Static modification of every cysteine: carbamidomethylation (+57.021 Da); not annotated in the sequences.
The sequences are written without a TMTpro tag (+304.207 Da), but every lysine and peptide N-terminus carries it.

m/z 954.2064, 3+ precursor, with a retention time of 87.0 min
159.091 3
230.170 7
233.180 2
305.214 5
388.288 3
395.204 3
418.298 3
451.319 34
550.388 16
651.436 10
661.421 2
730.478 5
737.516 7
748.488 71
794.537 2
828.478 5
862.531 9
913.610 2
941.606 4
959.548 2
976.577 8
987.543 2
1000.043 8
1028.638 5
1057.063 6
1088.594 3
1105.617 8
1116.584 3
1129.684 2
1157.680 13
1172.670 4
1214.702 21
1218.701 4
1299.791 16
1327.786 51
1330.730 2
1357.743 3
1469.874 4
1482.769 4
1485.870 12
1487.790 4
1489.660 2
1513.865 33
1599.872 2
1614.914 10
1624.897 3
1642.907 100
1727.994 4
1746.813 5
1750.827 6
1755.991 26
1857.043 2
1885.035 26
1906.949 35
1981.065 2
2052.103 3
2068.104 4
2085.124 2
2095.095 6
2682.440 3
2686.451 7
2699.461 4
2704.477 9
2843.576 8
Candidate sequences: {"KGFSEGLWEIENNPTVK": "almost certain"}
Mods: only the fixed ones | Elemental formula: C112[13C]21H209N25[15N]6O37 | Monoisotopic mass: 2859.5952 Da | Precursor mass error: +0.7 ppm | Cleavages seen: 16 of 16 | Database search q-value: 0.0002 | Protein match: Hepatoma-derived growth factor (Hdgf, Q8VHK7) | Location: 80-96 | Organism: Rattus norvegicus
Marked peaks: y1 (451.319) | y2 (550.388) | y3 (651.436) | y4 (748.488) | y5 (862.531) | y6 (976.577) | y7 (1105.617) | y8 (1218.701) | b1 (737.516) | b2 (794.537) | b3 (941.606) | b4 (1028.638) | b5 (1157.680) | b6 (1214.702) | b7 (1327.786) | b8 (1513.865) | b9 (1642.907) | b10 (1755.991) | b11 (1885.035) | b12^2+ (1000.043) | b13^2+ (1057.063) | y4-H2O (730.478) | y6-NH3 (959.548) | y7-NH3 (1088.594) | b9-H2O (1624.897) | b12-H2O (1981.065) | b13-H2O (2095.095) | a3 (913.610) | a5 (1129.684) | a7 (1299.791) | a8 (1485.870) | a9 (1614.914) | a10 (1727.994) | a11 (1857.043) | immonium W (159.091) | tag ion (305.214)

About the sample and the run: Species sampled: Rattus norvegicus. The sample: material: hippocampus; time: young adult (8 weeks old at start); tmt mix: ethanol gavage and water gavage rats; fraction: 8. Protease: trypsin. Source instrument: Q Exactive HF.